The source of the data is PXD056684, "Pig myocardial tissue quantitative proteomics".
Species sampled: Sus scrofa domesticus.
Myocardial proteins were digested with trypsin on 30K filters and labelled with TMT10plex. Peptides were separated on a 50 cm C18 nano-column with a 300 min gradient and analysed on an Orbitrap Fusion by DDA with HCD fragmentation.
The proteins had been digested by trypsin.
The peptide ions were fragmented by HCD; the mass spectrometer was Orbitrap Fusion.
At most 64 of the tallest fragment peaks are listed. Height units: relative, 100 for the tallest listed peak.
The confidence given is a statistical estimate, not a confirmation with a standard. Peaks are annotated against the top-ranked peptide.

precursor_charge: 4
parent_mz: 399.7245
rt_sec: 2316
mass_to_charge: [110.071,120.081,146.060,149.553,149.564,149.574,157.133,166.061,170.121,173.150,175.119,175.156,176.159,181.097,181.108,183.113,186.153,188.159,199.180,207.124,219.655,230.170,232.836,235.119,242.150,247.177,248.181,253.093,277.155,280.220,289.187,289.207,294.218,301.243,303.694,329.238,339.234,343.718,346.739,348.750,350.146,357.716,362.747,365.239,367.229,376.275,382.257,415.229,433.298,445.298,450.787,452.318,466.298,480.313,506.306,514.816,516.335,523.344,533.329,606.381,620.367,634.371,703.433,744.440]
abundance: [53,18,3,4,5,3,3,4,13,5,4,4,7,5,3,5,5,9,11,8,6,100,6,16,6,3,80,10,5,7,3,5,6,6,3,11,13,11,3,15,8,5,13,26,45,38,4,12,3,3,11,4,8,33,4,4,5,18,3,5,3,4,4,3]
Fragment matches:
- 376.275: y1+
- 523.344: y2+
- 367.229: b1+
- 480.313: b2+
- 289.187: b3++
- 357.716: b4++
- 415.229: b5++
- 277.155: b5+++
- 606.381: y3-CH4SO+
- 703.433: y4-CH4SO+
- 339.234: a1+
- 452.318: a2+
- 350.146: internal PHD
- 110.071: H immonium
- 120.081: F immonium
- 230.170: tag ion
Call: [TMT6plex]-HLPHDPM[Oxidation]FK[TMT6plex]
Estimated confidence: very strong, 99%
Formula: C68[13C]8H116N16[15N]2O17S; Calculated monoisotopic mass: 1594.8696 Da; Share of listed intensity explained: 48%; Backbone bonds with an ion: 7 of 8; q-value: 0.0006; Precursor neutral mass: 1594.869 Da; Residues whose order the peaks leave open: P6-M7